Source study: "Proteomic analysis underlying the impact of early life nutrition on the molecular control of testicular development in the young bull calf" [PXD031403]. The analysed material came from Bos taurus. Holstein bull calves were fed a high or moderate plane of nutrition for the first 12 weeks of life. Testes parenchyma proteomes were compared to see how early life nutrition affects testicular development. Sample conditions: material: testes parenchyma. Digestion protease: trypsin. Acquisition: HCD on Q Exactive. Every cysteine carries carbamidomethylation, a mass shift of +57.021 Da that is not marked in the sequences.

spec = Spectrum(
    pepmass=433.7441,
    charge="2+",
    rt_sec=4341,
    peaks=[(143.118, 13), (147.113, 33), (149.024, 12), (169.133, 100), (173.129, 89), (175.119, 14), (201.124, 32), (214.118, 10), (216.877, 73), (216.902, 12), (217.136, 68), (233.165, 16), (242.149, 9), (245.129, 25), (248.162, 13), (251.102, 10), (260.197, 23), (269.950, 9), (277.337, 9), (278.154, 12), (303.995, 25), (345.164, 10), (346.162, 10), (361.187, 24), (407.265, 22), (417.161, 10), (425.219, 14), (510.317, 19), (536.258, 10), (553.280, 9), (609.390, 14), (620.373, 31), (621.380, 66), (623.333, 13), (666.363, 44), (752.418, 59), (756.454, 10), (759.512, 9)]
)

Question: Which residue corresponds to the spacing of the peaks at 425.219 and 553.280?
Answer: The observed gap, 128.061, agrees with the residue mass of glutamine (Q), 128.059.

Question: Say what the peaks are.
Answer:
147.113,y1
278.154,y2
425.219,y3
553.280,y4
666.363,y5
201.124,b2
536.258,y4-NH3
173.129,a2

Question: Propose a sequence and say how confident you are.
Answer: SLIQFMK
Conf.: confident, 99%